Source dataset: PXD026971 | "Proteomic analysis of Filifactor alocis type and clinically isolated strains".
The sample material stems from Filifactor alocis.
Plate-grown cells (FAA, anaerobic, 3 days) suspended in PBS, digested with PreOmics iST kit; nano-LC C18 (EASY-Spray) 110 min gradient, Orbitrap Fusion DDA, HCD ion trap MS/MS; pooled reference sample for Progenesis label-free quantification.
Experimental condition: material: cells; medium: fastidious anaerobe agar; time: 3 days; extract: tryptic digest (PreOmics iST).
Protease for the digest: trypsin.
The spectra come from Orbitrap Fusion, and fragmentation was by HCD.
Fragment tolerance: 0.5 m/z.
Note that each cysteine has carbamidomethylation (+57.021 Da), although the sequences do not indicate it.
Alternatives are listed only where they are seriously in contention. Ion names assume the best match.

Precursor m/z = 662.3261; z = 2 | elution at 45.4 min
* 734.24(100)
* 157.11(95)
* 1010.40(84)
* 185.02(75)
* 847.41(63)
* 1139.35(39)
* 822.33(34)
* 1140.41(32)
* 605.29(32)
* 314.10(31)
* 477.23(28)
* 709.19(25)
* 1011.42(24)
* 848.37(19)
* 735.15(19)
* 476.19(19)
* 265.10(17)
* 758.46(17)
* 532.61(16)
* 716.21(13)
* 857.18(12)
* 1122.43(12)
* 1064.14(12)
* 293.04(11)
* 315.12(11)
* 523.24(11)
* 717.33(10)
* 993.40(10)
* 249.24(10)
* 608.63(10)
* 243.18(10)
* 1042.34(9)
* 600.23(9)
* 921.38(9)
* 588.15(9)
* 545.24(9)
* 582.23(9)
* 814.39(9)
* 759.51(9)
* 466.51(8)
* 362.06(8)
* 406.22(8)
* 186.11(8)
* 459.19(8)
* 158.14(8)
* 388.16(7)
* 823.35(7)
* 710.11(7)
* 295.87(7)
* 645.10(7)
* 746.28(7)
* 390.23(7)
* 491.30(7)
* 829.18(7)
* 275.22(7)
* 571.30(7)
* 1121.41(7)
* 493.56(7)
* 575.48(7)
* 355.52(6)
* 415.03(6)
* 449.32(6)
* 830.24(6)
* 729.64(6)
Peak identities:
ion	m/z
y3	362.06
y4	476.19
y5	605.29
y6	734.24
y7	847.41
y8	1010.40
y9	1139.35
b2	185.02
b3	314.10
b4	477.23
b7	848.37
y5-NH3	588.15
y6-H2O	716.21
y8-NH3	993.40
y9-H2O	1121.41
y9-NH3	1122.43
a2	157.11
a4	449.32
y6 isotope	735.15
y8 isotope	1011.42
y9 isotope	1140.41
Assignment: ALEYIEENNTK, probability 0.99
Chemical formula: C57H90N14O22 | Mass error: +1.7 ppm | Backbone bonds with an ion: 7 of 10 | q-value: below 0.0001 | From protein: CoA-substrate-specific enzyme activase (HMPREF0389_01193, D6GSV6) | Protein positions: 840-850 | Residues the ladder does not order: A1-L2, N9-K11